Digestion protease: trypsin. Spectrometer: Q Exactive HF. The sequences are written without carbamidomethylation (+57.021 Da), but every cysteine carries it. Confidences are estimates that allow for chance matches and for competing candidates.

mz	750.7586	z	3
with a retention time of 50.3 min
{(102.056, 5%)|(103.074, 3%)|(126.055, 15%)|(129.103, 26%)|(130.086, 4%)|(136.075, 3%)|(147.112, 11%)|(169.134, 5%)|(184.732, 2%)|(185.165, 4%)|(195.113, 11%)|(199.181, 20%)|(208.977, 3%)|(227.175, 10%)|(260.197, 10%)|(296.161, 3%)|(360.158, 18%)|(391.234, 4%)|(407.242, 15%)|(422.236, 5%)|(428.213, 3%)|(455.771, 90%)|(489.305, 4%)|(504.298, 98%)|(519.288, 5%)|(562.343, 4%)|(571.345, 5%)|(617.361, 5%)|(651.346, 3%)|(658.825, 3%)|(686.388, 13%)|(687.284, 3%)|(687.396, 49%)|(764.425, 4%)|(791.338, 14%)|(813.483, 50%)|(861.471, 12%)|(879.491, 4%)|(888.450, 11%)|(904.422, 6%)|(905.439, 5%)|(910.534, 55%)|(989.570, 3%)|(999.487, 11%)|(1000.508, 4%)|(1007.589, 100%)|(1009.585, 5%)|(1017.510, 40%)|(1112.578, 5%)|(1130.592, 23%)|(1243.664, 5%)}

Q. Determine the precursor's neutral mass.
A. M = (m/z − 1.00728) × 3 = 2249.254 Da.

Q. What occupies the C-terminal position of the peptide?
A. K (lysine).

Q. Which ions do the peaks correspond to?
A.
147.112	y1 +K
260.197	y2 +I
489.305	y4 +TQ
617.361	y5 +Q
813.483	y7 +PV
407.242	y7^2
910.534	y8 +P
455.771	y8^2
1007.589	y9 +P
504.298	y9^2
227.175	b2 +LL
571.345	b5 +SKE
1017.510	b9
1130.592	b10 +L
1243.664	b11 +L
129.103	y1-18
130.086	y1-17
989.570	y9-18
1112.578	b10-18
199.181	a2
195.113	PP internal
391.234	PPPV internal
422.236	PPVQ internal
519.288	PPPVQ internal
651.346	PPVQTQ internal
102.056	immonium E

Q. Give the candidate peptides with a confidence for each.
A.
  LLSKETSEELLPPPVQTQIK (confidence 99%)

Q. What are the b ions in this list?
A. b2, b5, b9, b10 and b11.

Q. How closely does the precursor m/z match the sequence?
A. Calculated m/z: 750.7579; error: +0.9 ppm.

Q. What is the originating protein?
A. NADH dehydrogenase [ubiquinone] 1 alpha subcomplex assembly factor 2 (NDUFAF2, Q8N183), residues 111 to 130.